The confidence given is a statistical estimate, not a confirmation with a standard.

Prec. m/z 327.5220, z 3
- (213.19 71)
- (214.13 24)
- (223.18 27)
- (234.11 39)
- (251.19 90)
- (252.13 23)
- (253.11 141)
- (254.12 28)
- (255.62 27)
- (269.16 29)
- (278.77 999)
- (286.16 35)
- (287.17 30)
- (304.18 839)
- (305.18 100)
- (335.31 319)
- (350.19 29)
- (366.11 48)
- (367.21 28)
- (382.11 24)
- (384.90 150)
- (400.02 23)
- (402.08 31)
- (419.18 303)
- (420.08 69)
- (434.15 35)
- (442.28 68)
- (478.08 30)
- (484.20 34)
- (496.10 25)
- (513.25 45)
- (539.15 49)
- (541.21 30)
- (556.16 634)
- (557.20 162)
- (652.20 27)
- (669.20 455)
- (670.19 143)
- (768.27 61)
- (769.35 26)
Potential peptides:
  IVVIHDER | 0.99
Modified residues: none
Elemental formula: C43H73N13O13
Precursor mass error: -0.9 ppm
Bond coverage: 6 of 7
From protein: Uncharacterized protein YqiK (yqiK, P54527)
Location: 45-52
Species: Bacillus subtilis
Measured neutral mass: 979.544 Da
Order not shown by the fragments: E7-R8
Peak assignments:
304.18  y2
419.18  y3
556.16  y4
278.77  y4^2
669.20  y5
335.31  y5^2
768.27  y6
384.90  y6^2
434.15  y7^2
286.16  y2-18
402.08  y3-17
251.19  y6-18^3 or y6-17^3
420.08  y3 isotope
557.20  y4 isotope
670.19  y5 isotope
769.35  y6 isotope

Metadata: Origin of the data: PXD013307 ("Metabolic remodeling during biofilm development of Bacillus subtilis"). Material from Bacillus subtilis subsp. subtilis NCIB 3610 = ATCC 6051 = DSM 10 was analysed. Experimental condition: strain: NCIB 3610; material: pellicle biofilm cells; time: 32 h. For digestion, trypsin was used. MS2 fragmentation method: HCD. Fragment tolerance: 0.5 m/z.